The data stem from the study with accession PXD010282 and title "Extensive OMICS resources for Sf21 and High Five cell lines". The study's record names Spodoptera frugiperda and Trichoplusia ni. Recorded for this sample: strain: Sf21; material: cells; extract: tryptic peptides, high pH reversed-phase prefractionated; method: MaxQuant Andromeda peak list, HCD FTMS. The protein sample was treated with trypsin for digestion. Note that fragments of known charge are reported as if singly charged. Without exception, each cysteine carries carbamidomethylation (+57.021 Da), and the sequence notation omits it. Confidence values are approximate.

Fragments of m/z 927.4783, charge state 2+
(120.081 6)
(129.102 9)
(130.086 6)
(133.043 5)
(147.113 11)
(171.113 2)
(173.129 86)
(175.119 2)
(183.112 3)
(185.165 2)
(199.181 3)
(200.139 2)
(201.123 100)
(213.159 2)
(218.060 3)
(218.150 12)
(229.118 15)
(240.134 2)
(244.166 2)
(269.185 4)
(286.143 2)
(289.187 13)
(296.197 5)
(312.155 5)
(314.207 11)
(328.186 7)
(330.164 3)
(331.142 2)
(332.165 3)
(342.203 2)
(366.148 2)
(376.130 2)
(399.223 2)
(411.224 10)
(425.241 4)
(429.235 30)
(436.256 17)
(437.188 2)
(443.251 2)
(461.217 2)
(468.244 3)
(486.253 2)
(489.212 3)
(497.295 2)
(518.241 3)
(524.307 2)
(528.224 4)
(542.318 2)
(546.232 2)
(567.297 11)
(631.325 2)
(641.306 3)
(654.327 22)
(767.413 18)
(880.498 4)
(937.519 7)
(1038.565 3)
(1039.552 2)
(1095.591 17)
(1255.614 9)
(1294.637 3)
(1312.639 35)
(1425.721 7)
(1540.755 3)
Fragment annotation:
ion	m/z
imm F	120.08
y1-H2O	129.10
y1-NH3	130.09
imm C(cam)	133.04
y1	147.11
internal IG	171.11
a2	173.13
b2-H2O	183.11
internal VL-CO	185.17
y2-H2O	200.14
b2	201.12
internal VL	213.16
internal GC	218.06
y2	218.15
internal LD	229.12
y3	289.19
b3-H2O	296.20
b3	314.21
internal VLD	328.19
internal IGC	331.14
internal LSM	332.17
internal LDI	342.20
internal SMF	366.15
internal GCGT	376.13
internal LDIG	399.22
b4-H2O	411.22
b4	429.24
y4	436.26
internal SMFA	437.19
b5-H2O	524.31
b5	542.32
y5	567.30
y6	654.33
y7	767.41
y8	880.50
y9	937.52
y10	1038.57
y11	1095.59
y12	1255.61
y13-H2O	1294.64
y13	1312.64
y14	1425.72
y15	1540.76
Putative peptide: TVLDIGCGTGILSMFAAK
Probability correct: 99%
Runners-up: nothing close
Molecular formula: C81H136N20O25S2
Calculated mass: 1852.9427 Da
Precursor mass error: -0.3 ppm
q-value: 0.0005
Neutral mass: 1852.942 Da